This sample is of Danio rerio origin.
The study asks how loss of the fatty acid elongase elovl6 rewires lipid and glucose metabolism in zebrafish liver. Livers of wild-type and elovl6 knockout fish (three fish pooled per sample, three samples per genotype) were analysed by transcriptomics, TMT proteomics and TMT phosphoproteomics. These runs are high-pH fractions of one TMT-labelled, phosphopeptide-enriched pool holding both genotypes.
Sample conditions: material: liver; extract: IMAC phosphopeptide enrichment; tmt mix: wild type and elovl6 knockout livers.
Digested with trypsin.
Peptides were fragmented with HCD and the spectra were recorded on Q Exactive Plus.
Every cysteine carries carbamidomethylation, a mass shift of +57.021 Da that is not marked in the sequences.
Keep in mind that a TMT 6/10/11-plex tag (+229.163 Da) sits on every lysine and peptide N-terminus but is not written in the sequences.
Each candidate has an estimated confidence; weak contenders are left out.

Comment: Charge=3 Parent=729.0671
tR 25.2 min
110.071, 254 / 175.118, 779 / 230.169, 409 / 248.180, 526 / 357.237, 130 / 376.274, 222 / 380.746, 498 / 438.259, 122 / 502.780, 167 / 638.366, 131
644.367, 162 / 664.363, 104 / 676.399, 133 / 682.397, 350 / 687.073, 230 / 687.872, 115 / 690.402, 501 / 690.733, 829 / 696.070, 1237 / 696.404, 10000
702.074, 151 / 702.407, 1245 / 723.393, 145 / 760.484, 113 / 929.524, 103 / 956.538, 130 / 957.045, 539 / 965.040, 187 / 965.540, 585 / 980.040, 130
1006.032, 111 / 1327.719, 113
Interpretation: KGS[Phospho]LQEEDLKDR
P(correct): 90%
Runners-up: none found
Modifications: phosphorylation on S3
Formula: C82[13C]12H161N21[15N]3O32P
Precursor error: +1.6 ppm
Matched intensity: 65%
Cleavages seen: 5 of 11
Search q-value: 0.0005
Source protein: PDZ domain-containing protein 8 (pdzd8, A0ACD6B5N0)
Residues: 837-848
Precursor neutral mass: 2184.179 Da
Peak annotations: 175.118 (y1), 760.484 (y4), 380.746 (y4^2+), 438.259 (y5^2+), 502.780 (y6^2+), 687.872 (y9^2+), 1006.032 (b11^2+), 357.237 (b3-H3PO4^2+), 1327.719 (b8-H3PO4), 664.363 (b8-H3PO4^2+), 957.045 (b11-H3PO4^2+), 696.404 (precursor-H3PO4^3+), 723.393 (precursor-NH3^3+), 230.169 (whole tag)